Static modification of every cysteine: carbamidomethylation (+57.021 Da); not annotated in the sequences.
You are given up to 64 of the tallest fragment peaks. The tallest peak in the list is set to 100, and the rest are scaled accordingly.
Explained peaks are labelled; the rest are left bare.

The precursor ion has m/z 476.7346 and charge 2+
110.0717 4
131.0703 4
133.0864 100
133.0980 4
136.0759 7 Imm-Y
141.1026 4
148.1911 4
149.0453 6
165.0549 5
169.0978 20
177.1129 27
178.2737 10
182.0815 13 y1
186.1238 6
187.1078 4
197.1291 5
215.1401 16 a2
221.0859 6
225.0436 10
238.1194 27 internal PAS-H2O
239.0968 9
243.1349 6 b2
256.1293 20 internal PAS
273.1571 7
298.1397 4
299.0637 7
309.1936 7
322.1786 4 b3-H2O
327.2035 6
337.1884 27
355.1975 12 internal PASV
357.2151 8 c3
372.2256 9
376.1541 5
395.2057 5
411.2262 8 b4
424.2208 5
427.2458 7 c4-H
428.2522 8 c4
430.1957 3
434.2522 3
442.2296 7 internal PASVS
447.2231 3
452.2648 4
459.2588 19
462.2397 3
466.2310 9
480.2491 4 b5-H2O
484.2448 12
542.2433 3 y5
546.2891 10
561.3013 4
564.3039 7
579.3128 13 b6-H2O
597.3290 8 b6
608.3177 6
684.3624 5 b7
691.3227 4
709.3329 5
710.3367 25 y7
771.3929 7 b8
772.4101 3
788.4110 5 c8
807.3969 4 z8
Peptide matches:
* EIPASVSSY [99%]
Modified residues: none
Precursor error: -0.3 ppm
Share of listed intensity explained: 35%
From protein: Forkhead box protein O4 (FOXO4, P98177)
Protein positions: 284-292
Protein's organism: Homo sapiens
Order not shown by the fragments: S5-V6

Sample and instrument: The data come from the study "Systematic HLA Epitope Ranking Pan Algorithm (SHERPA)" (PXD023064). The sample material stems from Homo sapiens. No protease step here; the peptides were measured undigested. Tandem mass spectra were obtained on Orbitrap Fusion Lumos by means of EThcD fragmentation.